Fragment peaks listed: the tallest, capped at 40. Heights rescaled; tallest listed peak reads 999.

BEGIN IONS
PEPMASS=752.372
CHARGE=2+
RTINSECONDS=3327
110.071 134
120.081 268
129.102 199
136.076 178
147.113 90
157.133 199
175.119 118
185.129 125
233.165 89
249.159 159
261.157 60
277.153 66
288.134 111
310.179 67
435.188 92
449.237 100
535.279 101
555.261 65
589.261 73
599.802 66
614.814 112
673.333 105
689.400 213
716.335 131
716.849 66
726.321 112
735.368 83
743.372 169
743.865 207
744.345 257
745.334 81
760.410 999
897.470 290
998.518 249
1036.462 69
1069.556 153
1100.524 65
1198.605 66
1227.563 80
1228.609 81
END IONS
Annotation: y1 at 175.119, y6 at 760.410, y7 at 897.470, y7++ at 449.237, y8 at 998.518, y9 at 1069.556, y9++ at 535.279, y10 at 1198.605, y10++ at 599.802, y11++ at 673.333, y12++ at 716.849, b4 at 435.188, b3-H2O at 288.134, b6-H2O at 589.261, b7-H2O at 726.321, prec-H2O++ at 743.372, prec-NH3++ at 743.865, immonium H at 110.071, immonium F at 120.081
Shortlist:
  ASFEATHPNFLNR (99%)
Formula: C67H98N20O20
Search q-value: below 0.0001
Neutral mass: 1502.729 Da
Order taken from the database: P8-N12

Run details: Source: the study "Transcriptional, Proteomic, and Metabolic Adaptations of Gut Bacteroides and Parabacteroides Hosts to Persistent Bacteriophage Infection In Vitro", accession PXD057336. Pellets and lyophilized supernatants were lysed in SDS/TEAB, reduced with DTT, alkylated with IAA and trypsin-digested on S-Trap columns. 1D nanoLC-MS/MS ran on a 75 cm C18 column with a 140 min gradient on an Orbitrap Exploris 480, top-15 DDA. The proteins were cleaved with trypsin. How were the spectra acquired? On Orbitrap Exploris 480, using HCD.